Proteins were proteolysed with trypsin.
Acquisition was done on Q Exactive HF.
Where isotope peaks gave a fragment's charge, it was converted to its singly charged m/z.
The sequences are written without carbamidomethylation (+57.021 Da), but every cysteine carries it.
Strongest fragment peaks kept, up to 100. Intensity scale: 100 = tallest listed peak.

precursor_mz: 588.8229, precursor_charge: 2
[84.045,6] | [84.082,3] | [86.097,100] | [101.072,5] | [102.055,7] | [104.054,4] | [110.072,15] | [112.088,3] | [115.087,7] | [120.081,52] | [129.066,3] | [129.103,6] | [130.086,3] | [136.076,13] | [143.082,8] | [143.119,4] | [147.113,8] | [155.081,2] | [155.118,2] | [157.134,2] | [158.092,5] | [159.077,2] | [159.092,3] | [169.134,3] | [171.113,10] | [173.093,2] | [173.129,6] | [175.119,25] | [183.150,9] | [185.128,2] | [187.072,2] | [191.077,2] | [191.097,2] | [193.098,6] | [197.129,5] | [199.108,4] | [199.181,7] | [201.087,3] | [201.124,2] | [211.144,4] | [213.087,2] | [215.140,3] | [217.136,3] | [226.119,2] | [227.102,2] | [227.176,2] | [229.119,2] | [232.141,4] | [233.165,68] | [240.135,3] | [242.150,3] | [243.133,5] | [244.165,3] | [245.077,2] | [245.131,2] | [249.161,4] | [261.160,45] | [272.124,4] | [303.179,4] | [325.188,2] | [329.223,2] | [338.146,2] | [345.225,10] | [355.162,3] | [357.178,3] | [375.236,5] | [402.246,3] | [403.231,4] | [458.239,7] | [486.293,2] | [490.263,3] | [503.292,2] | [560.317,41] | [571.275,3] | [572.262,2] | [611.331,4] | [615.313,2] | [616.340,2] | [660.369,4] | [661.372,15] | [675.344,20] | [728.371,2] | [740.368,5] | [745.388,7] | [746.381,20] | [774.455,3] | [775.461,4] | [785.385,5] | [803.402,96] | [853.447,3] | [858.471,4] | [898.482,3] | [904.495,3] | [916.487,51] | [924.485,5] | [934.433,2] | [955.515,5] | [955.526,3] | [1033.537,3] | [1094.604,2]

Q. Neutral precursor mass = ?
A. Neutral mass = 2 × (m/z − 1.00728) = 1175.631 Da.

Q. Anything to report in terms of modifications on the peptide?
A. No, nothing to report.

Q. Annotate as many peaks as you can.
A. y(1) +R = 175.119 | y(2) +G = 232.141 | y(3) +A = 303.179 | y(4) +V = 402.246 | y(5) +T = 503.292 | y(6) +G = 560.317 | y(7) +D = 675.344 | y(8) +A = 746.381 | y(9) +G = 803.402 | y(10) +I = 916.487 | b(2) +FL = 261.160 | y(1)-NH3 = 158.092 | y(8)-H2O = 728.371 | y(9)-H2O = 785.385 | y(10)-H2O = 898.482 | a(2) = 233.165 | int. GA-CO = 101.072 | int. GA = 129.066 | int. IG-CO = 143.119 | int. GT = 159.077 | int. IG = 171.113 | int. TV-CO = 173.129 | int. AD = 187.072 | int. LI-CO = 199.181 | int. TV = 201.124 | int. LI = 227.176 | int. IGA = 242.150 | int. IGAD = 357.178 | immonium L/I = 86.097 | immonium R-NH3 = 112.088 | immonium F = 120.081

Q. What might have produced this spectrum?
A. FLIGADGTVAGR (prob. 0.99)